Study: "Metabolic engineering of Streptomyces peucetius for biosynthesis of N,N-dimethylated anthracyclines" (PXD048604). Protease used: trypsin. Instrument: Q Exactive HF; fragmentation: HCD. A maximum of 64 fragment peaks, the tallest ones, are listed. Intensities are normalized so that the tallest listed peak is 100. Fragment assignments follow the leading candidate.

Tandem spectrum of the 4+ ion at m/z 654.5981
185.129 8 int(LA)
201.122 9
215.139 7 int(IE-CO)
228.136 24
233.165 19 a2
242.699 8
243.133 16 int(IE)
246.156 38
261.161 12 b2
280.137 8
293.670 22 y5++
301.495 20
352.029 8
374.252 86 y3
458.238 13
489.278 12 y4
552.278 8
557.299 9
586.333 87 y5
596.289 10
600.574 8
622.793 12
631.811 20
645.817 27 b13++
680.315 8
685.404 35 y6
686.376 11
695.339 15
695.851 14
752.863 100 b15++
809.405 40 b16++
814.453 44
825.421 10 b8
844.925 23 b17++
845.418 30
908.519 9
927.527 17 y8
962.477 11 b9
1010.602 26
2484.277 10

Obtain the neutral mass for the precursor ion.
Applying (m/z − 1.00728) × 4 yields 2614.363 Da.

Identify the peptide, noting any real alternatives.
1. FLADHVAAHGDGVVDLAIEVPDARK: 0.99

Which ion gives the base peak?
That peak, m/z 752.863, is b15++: the first 15 residues (FLADHVAAHGDGVVD), charge 2+.

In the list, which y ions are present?
y3, y4, y5, y6 and y8.